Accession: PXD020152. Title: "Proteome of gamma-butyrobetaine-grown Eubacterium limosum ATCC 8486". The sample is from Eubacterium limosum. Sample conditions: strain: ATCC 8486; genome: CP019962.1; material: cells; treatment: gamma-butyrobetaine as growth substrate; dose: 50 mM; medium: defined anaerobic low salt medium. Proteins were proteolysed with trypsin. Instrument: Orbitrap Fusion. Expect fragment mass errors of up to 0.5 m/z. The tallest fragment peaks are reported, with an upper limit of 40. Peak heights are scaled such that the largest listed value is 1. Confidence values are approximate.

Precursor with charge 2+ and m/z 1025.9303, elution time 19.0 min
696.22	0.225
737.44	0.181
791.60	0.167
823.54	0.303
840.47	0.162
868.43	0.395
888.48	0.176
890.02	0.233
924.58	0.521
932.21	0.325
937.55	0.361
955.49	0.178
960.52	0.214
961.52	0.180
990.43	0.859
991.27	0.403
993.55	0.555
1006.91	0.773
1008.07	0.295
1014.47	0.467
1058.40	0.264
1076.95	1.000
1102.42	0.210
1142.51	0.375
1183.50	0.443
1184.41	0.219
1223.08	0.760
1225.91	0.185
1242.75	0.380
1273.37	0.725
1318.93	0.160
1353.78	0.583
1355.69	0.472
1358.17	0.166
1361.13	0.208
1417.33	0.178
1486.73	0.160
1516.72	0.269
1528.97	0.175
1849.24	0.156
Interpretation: ASDFGGYGLC[Carbamidomethyl]VDIMMDDGK (90%)
Modified residues: carbamidomethylation on C10 | Elemental formula: C86H131N21O31S3 | Theoretical neutral mass: 2049.8482 Da | Mass error: -1.0 ppm | Share of listed intensity explained: 35% | Bonds covered: 8 of 18 | Protein: Peptidoglycan DD-metalloendopeptidase family protein (B2M23_13030, A0AAC9W375) | Precursor neutral mass: 2049.846 Da
What each peak is: 990.43 [y18^2+] | 1353.78 [y12] | 924.58 [y8] | 1355.69 [b13] | 1183.50 [y10] | 868.43 [b9] | 1242.75 [b12] | 1516.72 [y13] | 696.22 [y6] | 1184.41 [y10 isotope] | 737.44 [b8-18] | 840.47 [a9] | 1486.73 [b14]